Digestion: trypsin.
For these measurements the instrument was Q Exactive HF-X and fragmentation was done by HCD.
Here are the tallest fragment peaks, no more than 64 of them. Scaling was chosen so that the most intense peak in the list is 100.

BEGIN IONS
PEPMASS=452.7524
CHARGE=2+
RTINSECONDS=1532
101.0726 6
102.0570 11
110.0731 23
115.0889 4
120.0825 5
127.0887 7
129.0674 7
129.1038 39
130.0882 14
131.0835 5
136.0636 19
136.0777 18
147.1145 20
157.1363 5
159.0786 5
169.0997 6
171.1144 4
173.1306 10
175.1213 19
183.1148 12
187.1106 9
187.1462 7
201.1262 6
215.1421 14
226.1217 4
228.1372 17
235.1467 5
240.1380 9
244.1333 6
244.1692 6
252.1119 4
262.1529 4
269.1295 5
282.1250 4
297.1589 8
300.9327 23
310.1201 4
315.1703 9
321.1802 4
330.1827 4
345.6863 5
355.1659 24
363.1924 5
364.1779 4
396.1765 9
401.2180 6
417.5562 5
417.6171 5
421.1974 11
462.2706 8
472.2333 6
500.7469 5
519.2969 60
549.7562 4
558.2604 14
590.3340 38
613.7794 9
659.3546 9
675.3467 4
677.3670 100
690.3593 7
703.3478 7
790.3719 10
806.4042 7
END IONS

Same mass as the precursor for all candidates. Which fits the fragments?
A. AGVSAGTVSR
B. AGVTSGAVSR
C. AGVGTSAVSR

Choice A, AGVSAGTVSR.

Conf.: very high
Fragment annotation:
a2 101.0726
b2 129.0674
y1 175.1213
internal-GVS-H2O 226.1217
b3 228.1372
internal-GVS 244.1333
y2 262.1529
b4-H2O 297.1589
b4 315.1703
y7-H2O^2 330.1827
y4 462.2706
y5 519.2969
y6 590.3340
y7-H2O 659.3546
y7 677.3670